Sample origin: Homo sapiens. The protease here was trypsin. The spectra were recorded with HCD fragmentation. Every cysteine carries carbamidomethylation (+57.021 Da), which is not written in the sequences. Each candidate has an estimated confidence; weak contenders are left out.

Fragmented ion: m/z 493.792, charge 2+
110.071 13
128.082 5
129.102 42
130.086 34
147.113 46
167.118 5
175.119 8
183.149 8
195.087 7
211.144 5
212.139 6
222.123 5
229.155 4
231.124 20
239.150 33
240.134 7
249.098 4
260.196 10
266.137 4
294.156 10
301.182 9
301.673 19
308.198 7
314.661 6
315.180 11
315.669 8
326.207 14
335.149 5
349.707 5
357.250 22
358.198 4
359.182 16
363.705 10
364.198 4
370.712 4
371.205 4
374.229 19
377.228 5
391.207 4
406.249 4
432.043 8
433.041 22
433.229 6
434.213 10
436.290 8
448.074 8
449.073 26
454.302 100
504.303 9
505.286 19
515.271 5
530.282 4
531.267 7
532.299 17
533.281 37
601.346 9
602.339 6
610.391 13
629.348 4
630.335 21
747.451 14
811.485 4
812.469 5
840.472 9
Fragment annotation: y4 (454.302); y1 (147.113); y1-H2O (129.102); b5 (533.281); y1-NH3 (130.086); y3 (357.250); b6 (630.335); y7 2+ (374.229); a5 (505.286); b3-H2O (359.182); y7 (747.451); H immonium (110.071); y6 (610.391); b4 (434.213); internal HGV (294.156); y2 (260.196); b8 (840.472); b6 2+ (315.669); internal PL-CO (183.149); y4-H2O (436.290); internal PPL (308.198); b2 (240.134); internal HG (195.087); a2 (212.139); a6 (602.339); b2-H2O (222.123); internal PL (211.144); b5-H2O (515.271); internal HGVP (391.207); b7 2+ (364.198)
First choice: [Gln->pyro-Glu]-QKHGVPPLK
Confidence: very high, 99%
Cleavages seen: 7 of 8
Protein: Golgi-associated plant pathogenesis-related protein 1 (GLIPR2, Q9H4G4)
Species: Homo sapiens
Observed mass: 985.569 Da